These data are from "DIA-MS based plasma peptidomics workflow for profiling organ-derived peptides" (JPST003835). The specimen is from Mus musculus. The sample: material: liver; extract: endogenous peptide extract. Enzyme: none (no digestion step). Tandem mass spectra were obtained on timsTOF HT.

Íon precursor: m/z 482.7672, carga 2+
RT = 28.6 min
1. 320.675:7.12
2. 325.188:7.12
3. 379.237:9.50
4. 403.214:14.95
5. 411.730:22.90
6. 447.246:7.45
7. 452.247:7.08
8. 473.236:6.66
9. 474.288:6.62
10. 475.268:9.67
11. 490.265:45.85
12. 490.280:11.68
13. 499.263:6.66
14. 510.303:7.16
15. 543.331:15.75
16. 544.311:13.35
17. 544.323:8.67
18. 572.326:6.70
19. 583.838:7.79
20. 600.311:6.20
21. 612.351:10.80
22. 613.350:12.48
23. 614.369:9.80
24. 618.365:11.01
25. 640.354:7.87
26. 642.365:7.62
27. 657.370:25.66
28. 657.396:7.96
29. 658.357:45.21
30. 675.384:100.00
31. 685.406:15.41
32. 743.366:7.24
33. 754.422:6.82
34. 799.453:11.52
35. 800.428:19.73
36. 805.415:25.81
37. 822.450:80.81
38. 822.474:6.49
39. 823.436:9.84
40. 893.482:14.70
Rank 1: AAFGKPINF (0.99)
Modifications: none | Calculated mass: 963.5178 Da | Precursor mass error: +2.1 ppm | From protein: Dihydrolipoyl dehydrogenase, mitochondrial (Dld, O08749) | Protein's organism: Mus musculus | Precursor neutral mass: 963.520 Da | Residues whose order the peaks leave open: none
Fragment assignments:
325.188	PIN internal
403.214	y7-NH3²⁺
411.730	y7²⁺
447.246	y8²⁺
473.236	y4-NH3
475.268	b5
490.265	y4
544.323	a6
572.326	b6
618.365	y5
658.357	y6-NH3
675.384	y6
685.406	b7
799.453	b8
805.415	y7-NH3
822.450	y7
893.482	y8